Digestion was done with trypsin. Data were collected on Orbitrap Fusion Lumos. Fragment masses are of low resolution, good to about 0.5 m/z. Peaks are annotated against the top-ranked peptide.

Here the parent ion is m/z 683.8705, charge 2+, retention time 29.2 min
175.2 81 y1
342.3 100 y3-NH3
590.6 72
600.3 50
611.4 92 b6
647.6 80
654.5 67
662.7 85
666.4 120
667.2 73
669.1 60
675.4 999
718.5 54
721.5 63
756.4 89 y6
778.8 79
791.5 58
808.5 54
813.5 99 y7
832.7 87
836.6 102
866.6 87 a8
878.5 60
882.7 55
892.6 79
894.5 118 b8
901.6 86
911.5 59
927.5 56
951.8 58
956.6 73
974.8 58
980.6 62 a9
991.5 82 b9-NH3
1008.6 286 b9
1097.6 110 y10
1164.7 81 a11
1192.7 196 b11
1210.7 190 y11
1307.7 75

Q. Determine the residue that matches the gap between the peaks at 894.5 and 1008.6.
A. That is a gap of 114.1, so it matches asparagine (N) (residue mass 114.0).

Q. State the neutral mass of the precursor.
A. Neutral mass = 2 × (m/z − 1.00728) = 1365.726 Da.

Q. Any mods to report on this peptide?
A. No, none to report.

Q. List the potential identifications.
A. RIGNLGPWNPSR
Reliability: 99%

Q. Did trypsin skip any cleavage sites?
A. Number missed: 1, directly after R1.

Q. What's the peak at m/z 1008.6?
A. At m/z 1008.6 the ion is b9, which denotes the first 9 residues (RIGNLGPWN), charge 1+.

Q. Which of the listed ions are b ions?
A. b6, b8, b9 and b11.

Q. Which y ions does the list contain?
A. y1, y6, y7, y10 and y11.